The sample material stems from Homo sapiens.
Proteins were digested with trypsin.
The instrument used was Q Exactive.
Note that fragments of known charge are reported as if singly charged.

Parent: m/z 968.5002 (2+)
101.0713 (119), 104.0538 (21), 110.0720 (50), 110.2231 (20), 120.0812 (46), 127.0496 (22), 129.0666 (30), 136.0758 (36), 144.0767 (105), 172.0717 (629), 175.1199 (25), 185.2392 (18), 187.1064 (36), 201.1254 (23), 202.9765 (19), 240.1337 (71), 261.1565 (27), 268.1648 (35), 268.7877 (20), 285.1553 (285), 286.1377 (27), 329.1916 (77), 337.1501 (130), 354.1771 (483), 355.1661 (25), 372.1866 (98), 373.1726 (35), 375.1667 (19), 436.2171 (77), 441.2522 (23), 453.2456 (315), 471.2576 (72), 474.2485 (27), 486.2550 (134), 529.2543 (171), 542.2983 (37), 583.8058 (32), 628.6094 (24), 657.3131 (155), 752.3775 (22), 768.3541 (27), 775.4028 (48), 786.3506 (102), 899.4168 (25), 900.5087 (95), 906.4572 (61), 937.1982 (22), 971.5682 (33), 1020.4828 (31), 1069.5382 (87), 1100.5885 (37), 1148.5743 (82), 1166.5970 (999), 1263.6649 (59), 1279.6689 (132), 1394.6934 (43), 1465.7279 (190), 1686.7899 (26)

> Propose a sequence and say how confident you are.
* [Carbamyl]-QISVADLPGLIEGAHMNK | 0.90

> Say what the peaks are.
1166.5970,y11
172.0717,b1
354.1771,b3-H2O
453.2456,b4-H2O
285.1553,b2
1465.7279,y14
529.2543,y4
657.3131,b6
1279.6689,b12
101.0713,immonium Q
144.0767,a1
786.3506,y7
372.1866,b3
1069.5382,y10
1148.5743,y11-H2O
471.2576,b4
906.4572,b9-H2O
110.0720,immonium H
1394.6934,y13
542.2983,b5
187.1064,int(SV)
373.1726,int(SVAD)
268.1648,int(LPG)
583.8058,y11 2+
129.0666,int(GA)
261.1565,y2
286.1377,int(VAD)
768.3541,y7-H2O
355.1661,b3-NH3
104.0538,immonium M
375.1667,y3-NH3

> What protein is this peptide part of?
GTP-binding protein 10 (GTPBP10, A4D1E9), residues 197 to 214.

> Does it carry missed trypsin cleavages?
Zero.

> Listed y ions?
y2, y4, y7, y10, y11, y13 and y14.

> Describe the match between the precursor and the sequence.
A theoretical m/z of 968.5015 puts the error at -1.3 ppm.